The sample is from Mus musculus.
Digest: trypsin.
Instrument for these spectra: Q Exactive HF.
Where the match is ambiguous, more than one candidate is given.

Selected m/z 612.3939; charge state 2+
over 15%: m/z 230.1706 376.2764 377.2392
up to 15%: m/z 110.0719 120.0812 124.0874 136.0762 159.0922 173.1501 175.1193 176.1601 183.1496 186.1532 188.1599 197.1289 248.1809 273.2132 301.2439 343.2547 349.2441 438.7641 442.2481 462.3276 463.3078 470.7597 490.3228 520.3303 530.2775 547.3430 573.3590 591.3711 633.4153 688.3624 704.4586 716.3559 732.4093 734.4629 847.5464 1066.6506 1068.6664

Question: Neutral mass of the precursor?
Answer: First m/z − 1.00728, then × 2: 1222.773 Da.

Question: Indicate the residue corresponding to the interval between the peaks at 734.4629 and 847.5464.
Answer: A difference of 113.0835 is observed; it matches leucine or isoleucine (L/I), residue mass 113.0841.

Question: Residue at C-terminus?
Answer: K (lysine).

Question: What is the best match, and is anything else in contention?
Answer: (+229.16)-FLTLGSK(+229.16)
Reliability: 99%

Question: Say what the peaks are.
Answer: 120.0812 -> imm. F, 230.1706 -> tag ion, 349.2441 -> a1+, 376.2764 -> y1+, 377.2392 -> b1+, 462.3276 -> a2+, 463.3078 -> y2+, 490.3228 -> b2+, 520.3303 -> y3+, 573.3590 -> b3-H2O+, 591.3711 -> b3+, 633.4153 -> y4+, 704.4586 -> b4+, 734.4629 -> y5+, 847.5464 -> y6+

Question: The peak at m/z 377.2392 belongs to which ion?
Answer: The identity of the m/z 377.2392 peak is b1+: the first residue (F), charge 1+.